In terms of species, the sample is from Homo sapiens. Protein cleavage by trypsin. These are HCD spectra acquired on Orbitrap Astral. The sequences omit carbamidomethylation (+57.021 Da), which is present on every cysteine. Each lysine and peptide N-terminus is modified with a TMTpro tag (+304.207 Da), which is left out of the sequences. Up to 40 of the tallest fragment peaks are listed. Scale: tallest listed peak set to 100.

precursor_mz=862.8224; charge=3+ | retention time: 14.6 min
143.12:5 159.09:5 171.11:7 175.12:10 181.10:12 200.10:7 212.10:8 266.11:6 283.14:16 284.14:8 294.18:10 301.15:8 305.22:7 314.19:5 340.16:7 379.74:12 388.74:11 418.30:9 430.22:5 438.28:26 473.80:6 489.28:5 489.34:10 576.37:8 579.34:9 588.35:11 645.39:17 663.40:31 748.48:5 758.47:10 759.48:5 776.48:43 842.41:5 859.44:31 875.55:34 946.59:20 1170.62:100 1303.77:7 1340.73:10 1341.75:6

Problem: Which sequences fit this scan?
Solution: IASSIVAQTAGIPTLPWSGSGLR [99%]

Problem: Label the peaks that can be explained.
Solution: [(143.12, "int VA-CO"), (159.09, "W immonium"), (171.11, "int VA"), (175.12, "y1"), (200.10, "int AQ"), (283.14, "int AQT-H2O"), (284.14, "int PW"), (301.15, "int AQT"), (305.22, "tag ion"), (418.30, "b1"), (430.22, "y8++"), (489.28, "y5"), (489.34, "b2"), (576.37, "b3"), (645.39, "b4-H2O"), (663.40, "b4"), (748.48, "a5"), (758.47, "b5-H2O"), (776.48, "b5"), (842.41, "y8-NH3"), (859.44, "y8"), (875.55, "b6"), (946.59, "b7"), (1170.62, "y11"), (1303.77, "b11"), (1340.73, "y13")]

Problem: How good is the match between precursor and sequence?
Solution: From the calculated m/z, 862.8240, an error of -1.9 ppm follows.

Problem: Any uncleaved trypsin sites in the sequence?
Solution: No site was missed.

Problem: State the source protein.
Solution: Acetyl-CoA carboxylase 1 (ACACA, Q13085), residues 244 to 266.

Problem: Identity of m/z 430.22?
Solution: m/z: 430.22 | Ion: y8++ | Description: the last 8 residues (PWSGSGLR), charge 2+